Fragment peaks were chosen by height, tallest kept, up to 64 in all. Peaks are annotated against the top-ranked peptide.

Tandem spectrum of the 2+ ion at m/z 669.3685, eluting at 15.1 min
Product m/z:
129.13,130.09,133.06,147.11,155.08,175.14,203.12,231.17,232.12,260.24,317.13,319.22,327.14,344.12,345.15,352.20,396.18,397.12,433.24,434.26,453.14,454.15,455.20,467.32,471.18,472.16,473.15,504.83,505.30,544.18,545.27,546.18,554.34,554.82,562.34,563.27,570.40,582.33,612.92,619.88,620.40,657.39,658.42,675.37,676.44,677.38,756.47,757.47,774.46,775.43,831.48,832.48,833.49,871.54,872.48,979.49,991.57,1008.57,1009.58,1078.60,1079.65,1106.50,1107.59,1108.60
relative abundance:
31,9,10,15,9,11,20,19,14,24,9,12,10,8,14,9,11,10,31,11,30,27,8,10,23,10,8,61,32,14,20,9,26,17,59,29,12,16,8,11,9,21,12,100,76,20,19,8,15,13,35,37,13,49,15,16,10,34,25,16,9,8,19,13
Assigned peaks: 147.11 y1 +K | 260.24 y2 +L | 570.40 y6 | 657.39 y7 +S | 756.47 y8 +V | 871.54 y9 +D | 1008.57 y10 +H | 504.83 y10 2+ | 1107.59 y11 +V | 619.88 y12 2+ +M | 231.17 b2 +VM | 467.32 b4 +VH | 582.33 b5 +D | 979.49 b10 | 1078.60 b11 +V | 129.13 y1-H2O | 991.57 y10-NH3 | 203.12 a2 | 554.34 a5 or y11 2+ | 658.42 y7 M+1 | 757.47 y8 M+1 | 872.48 y9 M+1 | 1009.58 y10 M+1 | 1079.65 b11 M+1 | 1108.60 y11 M+1
Candidate sequences:
  VMVHDVSGPGVLK, confident
PTMs: none
Calculated monoisotopic mass: 1336.7173 Da
Precursor mass error: +3.8 ppm
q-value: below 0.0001
Organism: Nitrosopumilus maritimus
Residues whose order the peaks leave open: G8-G10

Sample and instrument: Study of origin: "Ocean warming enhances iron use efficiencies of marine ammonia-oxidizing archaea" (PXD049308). Organism(s): Nitrosopumilus maritimus SCM1. Sample details: strain: SCM1; material: whole cells; medium: trace metal clean medium with 1 mM ammonia. Proteins were cut into peptides with trypsin. Acquisition instrument: Orbitrap Fusion. The fragment scans are low resolution (about ±0.5 m/z).